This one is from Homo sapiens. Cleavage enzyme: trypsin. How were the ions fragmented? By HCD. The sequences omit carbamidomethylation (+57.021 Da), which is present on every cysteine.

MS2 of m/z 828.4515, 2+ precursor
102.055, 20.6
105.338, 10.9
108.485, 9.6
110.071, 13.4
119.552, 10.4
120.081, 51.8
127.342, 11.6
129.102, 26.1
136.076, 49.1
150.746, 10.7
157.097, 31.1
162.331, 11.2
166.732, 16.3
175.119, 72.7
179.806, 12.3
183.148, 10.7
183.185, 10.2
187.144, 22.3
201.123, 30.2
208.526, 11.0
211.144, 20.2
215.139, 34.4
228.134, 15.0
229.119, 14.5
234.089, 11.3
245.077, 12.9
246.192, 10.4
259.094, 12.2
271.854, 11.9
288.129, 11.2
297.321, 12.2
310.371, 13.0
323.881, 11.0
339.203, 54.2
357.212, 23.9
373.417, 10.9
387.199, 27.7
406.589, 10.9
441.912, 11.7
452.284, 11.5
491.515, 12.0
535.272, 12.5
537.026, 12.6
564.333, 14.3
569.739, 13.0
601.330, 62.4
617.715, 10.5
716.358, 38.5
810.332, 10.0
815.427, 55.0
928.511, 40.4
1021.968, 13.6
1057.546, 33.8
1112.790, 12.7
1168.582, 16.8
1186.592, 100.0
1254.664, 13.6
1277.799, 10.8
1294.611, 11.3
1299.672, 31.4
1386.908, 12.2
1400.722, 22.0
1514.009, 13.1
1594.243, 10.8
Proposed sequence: GVVTIEQ(deam)IVDTLPDR [almost certain]
Modified residues: deamidation on Q7
Molecular formula: C72H122N18O26
Precursor mass error: +6.4 ppm
Bond coverage: 11 of 14
Source protein: Polyunsaturated fatty acid 5-lipoxygenase (ALOX5, P09917)
Position in protein: 581-595
Identified fragments: 102.055 E immonium, 129.102 a2, 157.097 b2, 175.119 y1, 183.148 int. LP-CO, 187.144 int. TI-CO, 201.123 int. VT, 211.144 int. LP, 215.139 int. TI, 259.094 int. EQ(deam), 339.203 b4-H2O, 357.212 b4, 387.199 y3, 452.284 b5-H2O, 601.330 y5, 716.358 y6, 815.427 y7, 928.511 y8, 1057.546 y9, 1168.582 y10-H2O, 1186.592 y10, 1299.672 y11, 1400.722 y12